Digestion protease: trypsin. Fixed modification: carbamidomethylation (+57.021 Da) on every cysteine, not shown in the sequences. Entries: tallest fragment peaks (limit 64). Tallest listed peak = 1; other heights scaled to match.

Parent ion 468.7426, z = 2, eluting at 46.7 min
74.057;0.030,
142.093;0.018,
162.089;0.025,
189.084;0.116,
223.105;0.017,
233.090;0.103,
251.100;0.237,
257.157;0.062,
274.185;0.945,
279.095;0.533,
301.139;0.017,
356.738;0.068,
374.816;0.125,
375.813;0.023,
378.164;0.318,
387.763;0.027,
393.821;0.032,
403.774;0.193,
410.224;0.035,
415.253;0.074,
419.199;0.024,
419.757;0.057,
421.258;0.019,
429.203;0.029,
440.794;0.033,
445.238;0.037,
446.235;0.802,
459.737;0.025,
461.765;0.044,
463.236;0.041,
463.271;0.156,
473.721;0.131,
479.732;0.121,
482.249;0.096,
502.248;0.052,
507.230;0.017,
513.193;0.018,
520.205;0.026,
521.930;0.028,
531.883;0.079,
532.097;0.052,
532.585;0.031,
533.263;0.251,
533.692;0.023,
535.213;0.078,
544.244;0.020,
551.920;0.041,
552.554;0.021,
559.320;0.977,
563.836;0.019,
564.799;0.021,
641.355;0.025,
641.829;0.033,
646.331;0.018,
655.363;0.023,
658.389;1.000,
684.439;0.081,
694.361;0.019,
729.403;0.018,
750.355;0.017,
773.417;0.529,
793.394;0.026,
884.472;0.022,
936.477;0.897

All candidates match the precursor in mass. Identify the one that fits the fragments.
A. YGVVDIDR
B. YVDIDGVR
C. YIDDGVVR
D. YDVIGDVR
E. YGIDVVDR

D. The b and y ions that match come to 1 for A, 5 for B, 2 for C, 7 for D and 1 for E.

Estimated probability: 0.99
Fragment assignments: a2 251.100, y2-NH3 257.157, y2 274.185, b2 279.095, b3 378.164, y4-NH3 429.203, y4 446.235, p-H2O^2+ 459.737, y5 559.320, y6-NH3 641.355, y6 658.389, y7 773.417, p 936.477